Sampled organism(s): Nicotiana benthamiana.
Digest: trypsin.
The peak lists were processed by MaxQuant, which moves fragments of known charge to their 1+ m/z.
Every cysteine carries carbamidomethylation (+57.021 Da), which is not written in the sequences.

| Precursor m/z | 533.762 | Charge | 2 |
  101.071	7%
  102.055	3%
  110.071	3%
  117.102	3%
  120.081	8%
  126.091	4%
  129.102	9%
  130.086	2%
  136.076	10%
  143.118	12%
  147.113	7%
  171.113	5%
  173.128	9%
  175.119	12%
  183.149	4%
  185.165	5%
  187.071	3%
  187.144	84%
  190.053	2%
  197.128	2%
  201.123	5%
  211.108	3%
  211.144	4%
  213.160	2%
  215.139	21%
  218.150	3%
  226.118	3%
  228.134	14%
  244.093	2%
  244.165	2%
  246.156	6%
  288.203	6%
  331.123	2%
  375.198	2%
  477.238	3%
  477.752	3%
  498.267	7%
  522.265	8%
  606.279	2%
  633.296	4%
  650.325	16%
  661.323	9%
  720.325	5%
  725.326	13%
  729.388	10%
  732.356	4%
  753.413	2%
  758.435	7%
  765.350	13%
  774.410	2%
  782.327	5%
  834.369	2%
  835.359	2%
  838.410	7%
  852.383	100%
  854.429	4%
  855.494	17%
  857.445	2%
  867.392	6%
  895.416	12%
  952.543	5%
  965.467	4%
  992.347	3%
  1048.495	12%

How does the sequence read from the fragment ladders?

In neutral form, the 2+ precursor at m/z 533.762 has a mass of 1065.509 Da.

y-ion series, C-terminus onward, starting at 19.018 (water plus a proton):
y1 175.119: +156.101 = R
y2 246.156: +71.037 = A
y3 375.198: +129.042 = E
y4 522.265: +147.067 = F
y5 650.325: +128.060 = Q
y6 765.350: +115.025 = D
y7 852.383: +87.033 = S
y8 965.467: +113.084 = L/I
Between the last y ion and the whole peptide (MH+): 101.05 = T

TLSDQFEAR matches; calculated mass 1065.509 Da. The steps do not tell L from I, so the letters chosen there are not shown by the ladders.

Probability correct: 0.99
Interpreted peaks:
* 101.07 = imm Q
* 102.06 = imm E
* 120.08 = imm F
* 173.13 = int(LS-CO)
* 175.12 = y1
* 187.14 = a2
* 197.13 = b2-H2O
* 201.12 = int(LS)
* 215.14 = b2
* 244.09 = int(DQ)
* 246.16 = y2
* 331.12 = int(SDQ)
* 375.20 = y3
* 522.27 = y4
* 633.30 = y5-NH3
* 650.33 = y5
* 765.35 = y6
* 834.37 = y7-H2O
* 835.36 = y7-NH3
* 852.38 = y7
* 965.47 = y8